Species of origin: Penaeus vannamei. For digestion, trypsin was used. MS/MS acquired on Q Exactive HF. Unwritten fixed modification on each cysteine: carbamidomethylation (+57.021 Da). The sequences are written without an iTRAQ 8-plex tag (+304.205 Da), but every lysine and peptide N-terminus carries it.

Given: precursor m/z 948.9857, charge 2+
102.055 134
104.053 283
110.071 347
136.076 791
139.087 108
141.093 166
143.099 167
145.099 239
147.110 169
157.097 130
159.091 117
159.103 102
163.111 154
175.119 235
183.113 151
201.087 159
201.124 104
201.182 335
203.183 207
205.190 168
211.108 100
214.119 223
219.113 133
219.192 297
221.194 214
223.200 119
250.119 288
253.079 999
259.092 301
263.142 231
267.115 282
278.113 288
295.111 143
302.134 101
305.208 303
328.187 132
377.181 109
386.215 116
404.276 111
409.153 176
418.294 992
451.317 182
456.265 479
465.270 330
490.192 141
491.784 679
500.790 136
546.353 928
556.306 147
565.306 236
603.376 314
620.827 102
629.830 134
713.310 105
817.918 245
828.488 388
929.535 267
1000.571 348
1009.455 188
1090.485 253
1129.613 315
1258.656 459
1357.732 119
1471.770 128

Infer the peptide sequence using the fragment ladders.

The neutral mass calculated from the precursor m/z 948.9857 and charge 2+ is 1895.957 Da.

b series, N-terminal residue first, counted from a proton (1.007):
b1 418.294: +417.287 = L/I with the terminal +304.21
b2 546.353: +128.059 = Q
b3 603.376: +57.023 = G
b5 828.488: +225.112 = perhaps P + Q (order unknown)
b6 929.535: +101.047 = T
b7 1000.571: +71.036 = A
b8 1129.613: +129.042 = E
b9 1258.656: +129.043 = E
b10 1357.732: +99.076 = V
b11 1471.770: +114.038 = N
Difference between MH+ less water and the last b ion: 407.18 = a gap of unknown composition

The steps fix LQG[225.112 Da]TAEEVN[407.18 Da], where a mass stands for residues that they leave open. Mass does not tell L from I, so L stands for either.

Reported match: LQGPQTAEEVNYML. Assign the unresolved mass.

225.112 = PQ (calculated 225.111)
407.18 = YML (calculated 407.188)
The whole peptide comes to 1895.961 Da, against 1895.957 measured.

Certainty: very high, 99%
Annotated peaks:
y2 +ML 263.142
b1 +L 418.294
b2 +Q 546.353
b3 +G 603.376
b5 +PQ 828.488
b6 +T 929.535
b7 +A 1000.571
b8 +E 1129.613
b9 +E 1258.656
b10 +V 1357.732
b11 +N 1471.770
int(TAE) 302.134
int(VNY) 377.181
int(NYM) 409.153
immonium E 102.055
immonium M 104.053
immonium Y 136.076